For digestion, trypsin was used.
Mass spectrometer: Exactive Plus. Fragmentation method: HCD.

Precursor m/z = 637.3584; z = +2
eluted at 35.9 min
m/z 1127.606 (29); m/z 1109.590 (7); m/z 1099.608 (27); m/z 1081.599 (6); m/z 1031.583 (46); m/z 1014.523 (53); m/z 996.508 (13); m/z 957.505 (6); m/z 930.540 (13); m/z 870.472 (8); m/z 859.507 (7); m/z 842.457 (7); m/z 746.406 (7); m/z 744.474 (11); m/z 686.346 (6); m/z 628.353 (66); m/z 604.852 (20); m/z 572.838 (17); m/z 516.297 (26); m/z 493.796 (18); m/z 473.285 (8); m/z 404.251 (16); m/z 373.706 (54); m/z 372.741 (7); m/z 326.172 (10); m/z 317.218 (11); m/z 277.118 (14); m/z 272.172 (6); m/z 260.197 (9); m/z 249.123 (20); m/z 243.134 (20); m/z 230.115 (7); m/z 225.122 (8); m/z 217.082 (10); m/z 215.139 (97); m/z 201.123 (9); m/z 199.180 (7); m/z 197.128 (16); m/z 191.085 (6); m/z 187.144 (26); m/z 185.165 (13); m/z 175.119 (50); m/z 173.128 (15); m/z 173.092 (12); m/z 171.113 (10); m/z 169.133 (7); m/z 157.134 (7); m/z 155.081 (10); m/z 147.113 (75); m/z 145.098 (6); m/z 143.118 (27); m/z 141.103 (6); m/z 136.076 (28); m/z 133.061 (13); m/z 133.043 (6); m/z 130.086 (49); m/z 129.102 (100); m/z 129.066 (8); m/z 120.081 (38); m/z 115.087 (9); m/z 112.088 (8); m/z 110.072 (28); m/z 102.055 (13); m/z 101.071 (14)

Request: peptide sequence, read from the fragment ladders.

In neutral form, the 2+ precursor at m/z 637.3584 has a mass of 1272.702 Da.

Reading the y ions from the C-terminus, with water plus a proton (19.018) as the start:
y1 147.113: +128.095 = K
y2 260.197: +113.084 = L/I
y3 317.218: +57.021 = G
y4 404.251: +87.033 = S
y(n) 744.474: +340.223 = a gap, left open
y(n) 859.507: +115.033 = D
y(n) 930.540: +71.033 = A
y(n) 1031.583: +101.043 = T
From the final y ion to the whole peptide (MH+): 242.13 = a gap, perhaps E + L/I, or K + N

b series, read from the N-terminus, starting from a proton (1.007):
b2 243.134: +242.127 = a gap, perhaps E + L/I, or K + N
b(n) 686.346: +443.212 = a gap, left open
b(n) 870.472: +184.126 = a gap, perhaps A + L/I
b(n) 957.505: +87.033 = S
b(n) 1014.523: +57.018 = G
b(n) 1127.606: +113.083 = L/I
The gap from the last b ion to the whole peptide (MH+, less water) is 128.09, which corresponds to K

The complement of y 744.474 lies 156.10 from b 686.346: R

Combined: (242.127 Da)TADR(184.126 Da)SGLK. These steps give only the mass of each gap. L is written for L/I.

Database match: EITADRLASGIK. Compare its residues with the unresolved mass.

- EI: calculated 242.127, observed 242.127
- LA: calculated 184.121, observed 184.126
Calculated mass 1272.704 Da; observed 1272.702 Da.

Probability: 99%
Peak identities:
102.055	a1
112.088	Imm-R-NH3
129.102	y1-H2O
130.086	y1-NH3
143.118	internal GI-CO
145.098	internal TA-CO
147.113	y1
155.081	internal TA-H2O
171.113	internal GI
173.092	internal TA
215.139	a2
225.122	b2-H2O
243.134	b2
260.197	y2
317.218	y3
326.172	b3-H2O
372.741	y7²⁺
404.251	y4
516.297	y10²⁺
572.838	y11²⁺
628.353	prec-H2O²⁺
686.346	b6
744.474	y7
859.507	y8
870.472	b8
930.540	y9
957.505	b9
996.508	b10-H2O
1014.523	b10
1031.583	y10
1099.608	a11
1109.590	b11-H2O
1127.606	b11